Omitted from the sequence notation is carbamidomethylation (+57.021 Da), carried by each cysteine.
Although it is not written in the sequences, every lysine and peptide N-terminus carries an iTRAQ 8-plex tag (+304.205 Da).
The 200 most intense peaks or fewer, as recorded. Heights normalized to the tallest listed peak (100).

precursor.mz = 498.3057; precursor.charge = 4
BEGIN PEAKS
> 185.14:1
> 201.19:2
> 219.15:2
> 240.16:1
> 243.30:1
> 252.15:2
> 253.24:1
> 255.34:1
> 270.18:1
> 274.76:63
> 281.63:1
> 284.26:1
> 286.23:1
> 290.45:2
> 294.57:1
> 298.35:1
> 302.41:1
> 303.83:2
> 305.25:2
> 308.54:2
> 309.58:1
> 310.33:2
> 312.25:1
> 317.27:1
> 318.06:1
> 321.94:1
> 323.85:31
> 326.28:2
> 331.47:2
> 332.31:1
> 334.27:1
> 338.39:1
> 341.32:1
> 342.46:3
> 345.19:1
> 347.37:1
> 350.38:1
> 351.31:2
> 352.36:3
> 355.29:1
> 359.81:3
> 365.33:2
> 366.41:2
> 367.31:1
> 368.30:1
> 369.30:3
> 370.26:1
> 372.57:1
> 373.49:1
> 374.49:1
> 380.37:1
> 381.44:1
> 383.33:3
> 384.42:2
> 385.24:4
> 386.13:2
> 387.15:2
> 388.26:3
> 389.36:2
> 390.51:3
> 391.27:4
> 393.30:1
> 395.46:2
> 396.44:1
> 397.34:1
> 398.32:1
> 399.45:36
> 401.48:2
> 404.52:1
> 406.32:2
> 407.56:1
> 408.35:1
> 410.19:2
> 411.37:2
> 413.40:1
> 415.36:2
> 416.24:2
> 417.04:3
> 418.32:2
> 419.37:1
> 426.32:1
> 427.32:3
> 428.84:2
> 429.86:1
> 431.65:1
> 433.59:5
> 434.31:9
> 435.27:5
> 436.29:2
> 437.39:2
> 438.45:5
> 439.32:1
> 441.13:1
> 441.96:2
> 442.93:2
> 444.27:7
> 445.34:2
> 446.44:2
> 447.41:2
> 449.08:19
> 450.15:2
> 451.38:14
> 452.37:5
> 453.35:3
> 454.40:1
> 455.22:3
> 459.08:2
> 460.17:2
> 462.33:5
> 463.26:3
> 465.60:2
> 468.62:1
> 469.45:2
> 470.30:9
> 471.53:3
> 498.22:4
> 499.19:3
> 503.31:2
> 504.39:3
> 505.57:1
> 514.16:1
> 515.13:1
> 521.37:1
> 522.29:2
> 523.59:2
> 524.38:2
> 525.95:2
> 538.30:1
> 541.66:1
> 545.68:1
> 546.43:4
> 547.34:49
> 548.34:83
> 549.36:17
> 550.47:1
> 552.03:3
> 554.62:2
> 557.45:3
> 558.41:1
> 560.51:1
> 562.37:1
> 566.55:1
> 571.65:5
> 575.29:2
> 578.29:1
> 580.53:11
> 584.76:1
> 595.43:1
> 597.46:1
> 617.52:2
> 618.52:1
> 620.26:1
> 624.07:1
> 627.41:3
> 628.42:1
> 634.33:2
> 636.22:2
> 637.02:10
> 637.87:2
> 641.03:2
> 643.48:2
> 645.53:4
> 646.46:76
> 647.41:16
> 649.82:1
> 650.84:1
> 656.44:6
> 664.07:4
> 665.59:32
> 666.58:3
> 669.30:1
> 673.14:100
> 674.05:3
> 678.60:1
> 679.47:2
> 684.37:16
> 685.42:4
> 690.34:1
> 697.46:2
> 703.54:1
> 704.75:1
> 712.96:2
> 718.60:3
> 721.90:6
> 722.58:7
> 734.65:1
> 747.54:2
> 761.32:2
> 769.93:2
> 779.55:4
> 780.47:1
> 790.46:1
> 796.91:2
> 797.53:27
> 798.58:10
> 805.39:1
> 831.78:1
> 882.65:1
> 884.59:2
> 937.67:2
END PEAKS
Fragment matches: y2++ 274.76 | b3++ 323.85 | b1 434.31 | y1 451.38 | y1 iso1 452.37 | b2 547.34 | y2 548.34 | y2 iso1 549.36 | b8++ 580.53 | b9++ 637.02 | b3 646.46 | b3 iso1 647.41 | b10++ 665.59 | y10++ 673.14 | y4 718.60
Sequence: ELVPSDTLLGLPK - 99%
Modified residues: only the fixed ones
Elemental formula: C77[13C]14H156N20[15N]2O26
Theoretical neutral mass: 1989.1972 Da
Precursor error: -1.7 ppm
Protein: Rho guanine nucleotide exchange factor 1 (Arhgef1, Q9Z1I6)
Location: 398-410
Neutral mass: 1989.194 Da

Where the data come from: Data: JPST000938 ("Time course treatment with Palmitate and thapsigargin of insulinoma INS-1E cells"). Sampled organism(s): Rattus rattus. Recorded for this sample: material: INS-1E insulinoma cells; strain: INS-1E. Proteolysis: trypsin. MS2 spectra: CID, acquired on LTQ Orbitrap Velos. Fragment tolerance: 0.5 m/z.